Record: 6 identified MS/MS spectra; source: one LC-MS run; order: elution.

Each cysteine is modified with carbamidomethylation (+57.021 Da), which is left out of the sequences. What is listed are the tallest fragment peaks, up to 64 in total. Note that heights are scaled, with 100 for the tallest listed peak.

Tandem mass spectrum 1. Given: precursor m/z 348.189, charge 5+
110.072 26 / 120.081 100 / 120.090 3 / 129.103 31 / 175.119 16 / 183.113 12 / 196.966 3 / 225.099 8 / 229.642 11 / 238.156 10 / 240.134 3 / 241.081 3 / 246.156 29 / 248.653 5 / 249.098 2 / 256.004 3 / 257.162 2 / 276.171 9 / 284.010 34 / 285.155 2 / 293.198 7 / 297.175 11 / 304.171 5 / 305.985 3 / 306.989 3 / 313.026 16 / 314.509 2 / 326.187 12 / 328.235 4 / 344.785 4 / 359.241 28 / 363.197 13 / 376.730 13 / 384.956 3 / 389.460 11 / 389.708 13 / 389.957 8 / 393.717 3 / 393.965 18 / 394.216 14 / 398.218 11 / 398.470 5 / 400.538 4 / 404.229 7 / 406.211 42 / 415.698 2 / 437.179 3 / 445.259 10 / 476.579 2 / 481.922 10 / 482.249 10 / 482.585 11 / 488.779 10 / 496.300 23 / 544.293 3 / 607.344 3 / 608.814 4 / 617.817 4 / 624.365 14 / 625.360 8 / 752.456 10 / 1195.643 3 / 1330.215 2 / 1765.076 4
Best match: FKQVEESHKQHLAR, probability 99%
Theoretical neutral mass: 1735.9118 Da
Explained intensity: 50%
From protein: Noelin (OLFM1, Q99784)
Peaks accounted for:
y1: 175.12
y2: 246.16
y3: 359.24
y4: 496.30
y4(2+): 248.65
y5: 624.37
y6: 752.46
y6(2+): 376.73
y7(2+): 445.26
y7(3+): 297.18
y8(2+): 488.78
y8(3+): 326.19
y10(2+): 617.82
b2: 276.17
b3: 404.23
y5-17(2+): 304.17
y9-18(2+): 544.29
y10-18(2+): 608.81
prec-17(5+): 344.79
SH internal: 225.10
KQ internal: 257.16
imm(H): 110.07
imm(F): 120.08

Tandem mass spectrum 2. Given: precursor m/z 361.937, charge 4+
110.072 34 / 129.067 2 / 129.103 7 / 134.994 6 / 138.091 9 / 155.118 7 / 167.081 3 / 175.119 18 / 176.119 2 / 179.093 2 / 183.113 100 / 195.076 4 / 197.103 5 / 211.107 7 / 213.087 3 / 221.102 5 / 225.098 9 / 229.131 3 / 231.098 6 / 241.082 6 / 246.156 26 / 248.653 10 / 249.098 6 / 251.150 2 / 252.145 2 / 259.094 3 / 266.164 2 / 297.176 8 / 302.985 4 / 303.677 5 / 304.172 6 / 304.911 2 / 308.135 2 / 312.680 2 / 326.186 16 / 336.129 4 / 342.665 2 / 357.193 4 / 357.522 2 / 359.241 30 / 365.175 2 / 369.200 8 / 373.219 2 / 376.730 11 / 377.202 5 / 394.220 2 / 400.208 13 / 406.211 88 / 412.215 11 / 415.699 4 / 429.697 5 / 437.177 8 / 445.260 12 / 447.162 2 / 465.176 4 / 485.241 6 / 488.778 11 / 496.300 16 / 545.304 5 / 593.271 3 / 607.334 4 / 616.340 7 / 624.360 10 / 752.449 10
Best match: (pyro)-QVEESHKQHLAR, probability 99%
Theoretical neutral mass: 1443.7219 Da
Explained intensity: 62%
From protein: Noelin (OLFM1, Q99784)
Peaks accounted for:
y1: 175.12
y2: 246.16
y3: 359.24
y4: 496.30
y4(2+): 248.65
y5: 624.36
y5(2+): 312.68
y6: 752.45
y6(2+): 376.73
y7(2+): 445.26
y7(3+): 297.18
y8(2+): 488.78
y8(3+): 326.19
y9(3+): 369.20
y10(3+): 412.22
b2: 211.11
y2-17: 229.13
y5-17: 607.33
y5-17(2+): 304.17
a2: 183.11
SH-28 internal: 197.10
SH internal: 225.10
EE-28 internal: 231.10
EE-18 internal: 241.08
HL internal: 251.15
EE internal: 259.09
HK internal: 266.16
HKQ internal: 394.22
imm(H): 110.07

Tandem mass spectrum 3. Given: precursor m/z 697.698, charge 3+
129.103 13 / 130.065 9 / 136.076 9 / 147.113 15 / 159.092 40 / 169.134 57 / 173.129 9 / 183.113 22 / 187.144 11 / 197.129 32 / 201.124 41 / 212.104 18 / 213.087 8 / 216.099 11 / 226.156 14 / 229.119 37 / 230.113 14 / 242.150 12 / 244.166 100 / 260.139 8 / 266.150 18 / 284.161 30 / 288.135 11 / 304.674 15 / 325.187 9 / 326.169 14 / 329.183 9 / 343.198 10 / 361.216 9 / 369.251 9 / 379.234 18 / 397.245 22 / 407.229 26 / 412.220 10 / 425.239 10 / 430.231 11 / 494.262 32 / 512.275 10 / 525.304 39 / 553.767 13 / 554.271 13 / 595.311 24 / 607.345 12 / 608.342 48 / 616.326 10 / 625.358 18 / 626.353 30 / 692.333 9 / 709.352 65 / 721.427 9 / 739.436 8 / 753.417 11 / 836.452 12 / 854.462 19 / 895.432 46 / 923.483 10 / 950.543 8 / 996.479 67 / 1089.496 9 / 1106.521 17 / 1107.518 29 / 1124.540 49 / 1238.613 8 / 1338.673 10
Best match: LDPVSLQTLQTWNTSYPK, probability 99%
Theoretical neutral mass: 2090.0684 Da
Explained intensity: 84%
From protein: Noelin (OLFM1, Q99784)
Peaks accounted for:
y1: 147.11
y2: 244.17
y3: 407.23
y4: 494.26
y5: 595.31
y6: 709.35
y7: 895.43
y8: 996.48
y9: 1124.54
y11: 1338.67
b2: 229.12
b3: 326.17
b4: 425.24
b5: 512.28
b6: 625.36
b7: 753.42
b8: 854.46
y1-18: 129.10
y2-18: 226.16
y6-17: 692.33
y9-18: 1106.52
y9-17: 1107.52
y9-18(2+): 553.77
y16-17(2+): 923.48
b6-18: 607.35
b8-18: 836.45
a2: 201.12
a4: 397.25
PV-28 internal: 169.13
PV internal: 197.13
QT-18 internal: 212.10
DP internal: 213.09
NT internal: 216.10
QT internal: 230.11
LQ internal: 242.15
TW-28 internal: 260.14
PVS-18 internal: 266.15
PVS internal: 284.16
TW internal: 288.14
LQT-18 internal: 325.19
SLQ internal: 329.18
LQT internal: 343.20
SLQT internal: 430.23
PVSLQ internal: 525.30
PVSLQT internal: 626.35
imm(Y): 136.08
imm(W): 159.09
y9-18(2+) isotope: 554.27

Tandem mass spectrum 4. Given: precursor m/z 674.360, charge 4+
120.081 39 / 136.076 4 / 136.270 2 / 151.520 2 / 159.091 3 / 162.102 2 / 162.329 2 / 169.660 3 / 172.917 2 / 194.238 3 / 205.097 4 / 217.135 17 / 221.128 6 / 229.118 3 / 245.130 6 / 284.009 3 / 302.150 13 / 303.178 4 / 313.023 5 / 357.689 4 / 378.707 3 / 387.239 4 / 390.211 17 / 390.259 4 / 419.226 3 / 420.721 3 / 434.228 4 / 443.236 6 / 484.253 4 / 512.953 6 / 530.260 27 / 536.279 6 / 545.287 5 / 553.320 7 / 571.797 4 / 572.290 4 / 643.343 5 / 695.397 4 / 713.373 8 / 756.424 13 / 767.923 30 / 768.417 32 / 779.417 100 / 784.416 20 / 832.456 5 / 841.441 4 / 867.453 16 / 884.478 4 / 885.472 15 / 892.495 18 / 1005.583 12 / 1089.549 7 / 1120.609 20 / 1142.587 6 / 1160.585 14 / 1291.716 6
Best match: MLRPNTATFGAPFGLDLLPELHQR, probability 99%
Theoretical neutral mass: 2693.4112 Da
Explained intensity: 76%
From protein: Glycoprotein endo-alpha-1,2-mannosidase (MANEA, Q5SRI9)
Peaks accounted for:
y2: 303.18
y4: 553.32
y6: 779.42
y6(2+): 390.21
y7: 892.50
y8: 1005.58
y9: 1120.61
y13(2+): 767.92
b2: 245.13
b6: 713.37
b7: 784.42
b8: 885.47
b8(2+): 443.24
b10: 1089.55
b10(2+): 545.29
b11: 1160.59
b8-18: 867.45
b8-18(2+): 434.23
b10-18(2+): 536.28
b11-18: 1142.59
b11-18(2+): 571.80
b11-17(2+): 572.29
a2: 217.14
FG internal: 205.10
LD internal: 229.12
PFG internal: 302.15
PFGLD internal: 530.26
PFGLDL internal: 643.34
imm(F): 120.08

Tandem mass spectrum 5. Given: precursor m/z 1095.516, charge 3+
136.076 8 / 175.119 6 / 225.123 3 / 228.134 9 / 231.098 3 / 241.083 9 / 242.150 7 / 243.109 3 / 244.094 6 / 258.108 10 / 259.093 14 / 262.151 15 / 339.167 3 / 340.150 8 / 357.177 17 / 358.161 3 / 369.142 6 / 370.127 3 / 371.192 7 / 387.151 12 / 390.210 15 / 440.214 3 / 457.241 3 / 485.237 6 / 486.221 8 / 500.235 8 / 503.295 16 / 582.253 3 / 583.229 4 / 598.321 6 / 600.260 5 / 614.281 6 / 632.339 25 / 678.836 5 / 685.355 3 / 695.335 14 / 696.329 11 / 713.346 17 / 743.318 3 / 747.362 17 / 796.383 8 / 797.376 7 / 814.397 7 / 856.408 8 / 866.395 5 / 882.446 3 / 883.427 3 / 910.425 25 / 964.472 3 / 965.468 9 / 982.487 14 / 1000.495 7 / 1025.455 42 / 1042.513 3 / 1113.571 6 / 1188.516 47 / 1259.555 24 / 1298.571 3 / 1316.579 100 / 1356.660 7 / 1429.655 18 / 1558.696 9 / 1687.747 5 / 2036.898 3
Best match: EEVQNLTSVLNELQEEIGAYDYDELQSR, probability 99%
Theoretical neutral mass: 3283.5368 Da
Explained intensity: 90%
From protein: Noelin (OLFM1, Q99784)
Peaks accounted for:
y1: 175.12
y2: 262.15
y3: 390.21
y4: 503.30
y5: 632.34
y6: 747.36
y7: 910.43
y8: 1025.46
y9: 1188.52
y10: 1259.56
y11: 1316.58
y12: 1429.66
y13: 1558.70
y14: 1687.75
b2: 259.09
b3: 358.16
b4: 486.22
b5: 600.26
b6: 713.35
b7: 814.40
b9: 1000.50
b10: 1113.57
b12: 1356.66
y11-18: 1298.57
b2-18: 241.08
b3-18: 340.15
b5-18: 582.25
b5-17: 583.23
b6-18: 695.34
b6-17: 696.33
b7-18: 796.38
b7-17: 797.38
b9-18: 982.49
a2: 231.10
a6: 685.36
VQ internal: 228.13
LQ internal: 242.15
QN internal: 243.11
NE internal: 244.09
QE internal: 258.11
EVQ-18 internal: 339.17
EVQ internal: 357.18
QEE-18 internal: 369.14
ELQ internal: 371.19
QEE internal: 387.15
QNLT internal: 457.24
NELQ internal: 485.24
ELQE internal: 500.24
imm(Y): 136.08

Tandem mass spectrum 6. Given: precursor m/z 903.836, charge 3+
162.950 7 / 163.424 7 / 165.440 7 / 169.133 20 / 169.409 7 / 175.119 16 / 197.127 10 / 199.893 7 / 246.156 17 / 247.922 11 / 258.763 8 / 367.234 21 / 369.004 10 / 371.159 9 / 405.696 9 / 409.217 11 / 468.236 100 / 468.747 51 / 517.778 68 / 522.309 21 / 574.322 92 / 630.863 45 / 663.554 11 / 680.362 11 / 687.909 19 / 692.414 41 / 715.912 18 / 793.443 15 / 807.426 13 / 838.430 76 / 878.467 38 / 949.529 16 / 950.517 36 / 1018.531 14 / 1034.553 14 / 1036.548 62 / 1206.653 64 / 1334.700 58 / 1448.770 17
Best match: (ac)-VGAVTPASDPVLIIGAGLSAADAVLYAR, probability 90%
Theoretical neutral mass: 2708.4749 Da
Explained intensity: 35%
From protein: Oxidative stress-induced growth inhibitor 1 (OSGIN1, Q9UJX0)
Peaks accounted for:
y1: 175.12
y2: 246.16
y3: 409.22
y4: 522.31
y6: 692.41
y7: 807.43
y8: 878.47
y9: 949.53
y12: 1206.65
y14: 1334.70
b11: 1036.55
b11-18: 1018.53
PASD internal: 371.16

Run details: Sample species: Homo sapiens. Proteins were digested with trypsin. Peptides were fragmented with HCD.